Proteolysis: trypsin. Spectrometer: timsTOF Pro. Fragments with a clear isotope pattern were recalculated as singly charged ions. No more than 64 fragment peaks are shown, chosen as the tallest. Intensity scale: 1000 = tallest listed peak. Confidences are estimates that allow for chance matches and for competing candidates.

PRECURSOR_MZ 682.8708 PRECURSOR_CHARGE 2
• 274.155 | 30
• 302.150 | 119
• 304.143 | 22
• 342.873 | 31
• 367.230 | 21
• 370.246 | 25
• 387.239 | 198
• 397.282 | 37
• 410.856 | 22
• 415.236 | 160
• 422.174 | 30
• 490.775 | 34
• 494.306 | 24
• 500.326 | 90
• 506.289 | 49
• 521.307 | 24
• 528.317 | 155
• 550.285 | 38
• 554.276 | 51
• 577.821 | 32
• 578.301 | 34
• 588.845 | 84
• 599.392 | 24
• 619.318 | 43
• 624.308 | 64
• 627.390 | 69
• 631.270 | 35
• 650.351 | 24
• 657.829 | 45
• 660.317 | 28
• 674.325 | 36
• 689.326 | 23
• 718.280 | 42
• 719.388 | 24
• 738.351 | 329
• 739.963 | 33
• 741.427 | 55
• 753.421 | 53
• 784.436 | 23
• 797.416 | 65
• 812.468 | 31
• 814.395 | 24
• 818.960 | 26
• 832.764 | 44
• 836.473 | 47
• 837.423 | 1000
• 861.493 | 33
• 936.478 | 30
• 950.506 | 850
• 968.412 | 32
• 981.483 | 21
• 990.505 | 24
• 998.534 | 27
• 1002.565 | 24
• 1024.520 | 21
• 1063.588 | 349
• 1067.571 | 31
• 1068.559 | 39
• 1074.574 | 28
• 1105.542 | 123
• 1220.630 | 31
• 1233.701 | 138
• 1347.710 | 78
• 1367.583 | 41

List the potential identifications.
{"MGLIIVNAWYGK": 0.99}

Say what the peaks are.
274.155 [a3], 302.150 [b3], 387.239 [a4], 397.282 [int(GLII)], 415.236 [b4], 500.326 [a5], 528.317 [b5], 588.845 [y10^2], 599.392 [a6], 624.308 [y5], 627.390 [b6], 738.351 [y6], 741.427 [b7], 812.468 [b8], 837.423 [y7], 950.506 [y8], 998.534 [b9], 1063.588 [y9], 1233.701 [y11]

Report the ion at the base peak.
You are looking at y7 at m/z 837.423, which corresponds to the last 7 residues (VNAWYGK), charge 1+.

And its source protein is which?
DnaJ homolog subfamily C member 11 (Dnajc11, Q5U458), residues 460 to 471.

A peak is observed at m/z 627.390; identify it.
At m/z 627.390: b6, corresponding to the first 6 residues (MGLIIV), charge 1+.

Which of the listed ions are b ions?
b3, b4, b5, b6, b7, b8 and b9.